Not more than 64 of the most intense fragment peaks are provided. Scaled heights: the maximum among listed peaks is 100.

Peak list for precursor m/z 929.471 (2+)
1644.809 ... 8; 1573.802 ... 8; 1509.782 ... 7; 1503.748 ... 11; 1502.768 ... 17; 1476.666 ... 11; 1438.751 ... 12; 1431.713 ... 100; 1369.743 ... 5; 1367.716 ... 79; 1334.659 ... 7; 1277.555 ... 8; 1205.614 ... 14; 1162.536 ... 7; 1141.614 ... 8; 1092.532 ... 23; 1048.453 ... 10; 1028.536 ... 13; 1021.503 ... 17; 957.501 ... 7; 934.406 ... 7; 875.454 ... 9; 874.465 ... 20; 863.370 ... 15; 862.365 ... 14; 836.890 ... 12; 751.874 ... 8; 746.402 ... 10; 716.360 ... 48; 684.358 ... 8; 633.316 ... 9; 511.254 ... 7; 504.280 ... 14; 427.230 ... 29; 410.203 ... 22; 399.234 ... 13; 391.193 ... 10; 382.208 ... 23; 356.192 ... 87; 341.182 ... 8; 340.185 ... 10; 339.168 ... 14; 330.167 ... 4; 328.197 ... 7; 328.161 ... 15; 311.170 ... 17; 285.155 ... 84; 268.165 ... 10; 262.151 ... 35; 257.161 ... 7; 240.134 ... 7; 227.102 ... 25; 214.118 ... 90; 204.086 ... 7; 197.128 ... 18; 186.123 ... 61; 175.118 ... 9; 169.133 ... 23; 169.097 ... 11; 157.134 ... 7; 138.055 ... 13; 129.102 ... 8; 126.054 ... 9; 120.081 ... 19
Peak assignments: 175.118 y1 | 262.151 y2 | 391.193 y3 | 504.280 y4 | 633.316 y5 | 746.402 y6 | 874.465 y8 | 1021.503 y9 | 511.254 y9^2 | 1092.532 y10 | 1205.614 y11 | 1334.659 y12 | 1431.713 y13 | 716.360 y13^2 | 1502.768 y14 | 751.874 y14^2 | 1573.802 y15 | 1644.809 y16 | 214.118 b2 | 285.155 b3 | 356.192 b4 | 427.230 b5 | 957.501 y9-CH4SO | 1028.536 y10-CH4SO | 1141.614 y11-CH4SO | 1367.716 y13-CH4SO | 684.358 y13-CH4SO^2 | 1438.751 y14-CH4SO | 1509.782 y15-CH4SO | 339.168 b4-NH3 | 410.203 b5-NH3 | 186.123 a2 | 257.161 a3 | 328.197 a4 | 399.234 a5 | 169.097 AP internal | 227.102 PE internal | 240.134 AAP internal | 311.170 AAAP internal | 330.167 LES internal | 340.185 PEL internal
Shortlist: {"NVAAAPELAM[+15.9949]GALELESR": 0.99}
Modifications: oxidation on M10; Molecular formula: C78H132N22O28S; Theoretical neutral mass: 1856.9302 Da; Bonds covered: 15 of 17; Source protein: Sulfhydryl oxidase 1 (QSOX1, O00391); Neutral mass: 1856.927 Da; Order not shown by the fragments: N1-V2, G11-A12

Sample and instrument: Sample source (organism): Homo sapiens. Sample details: material: urine; clinical group: healthy; extract: protein fraction (ultrafiltration retentate, digested); fraction: fraction 3-5; method: LC-MS/MS, Q Exactive. Fragmentation = HCD.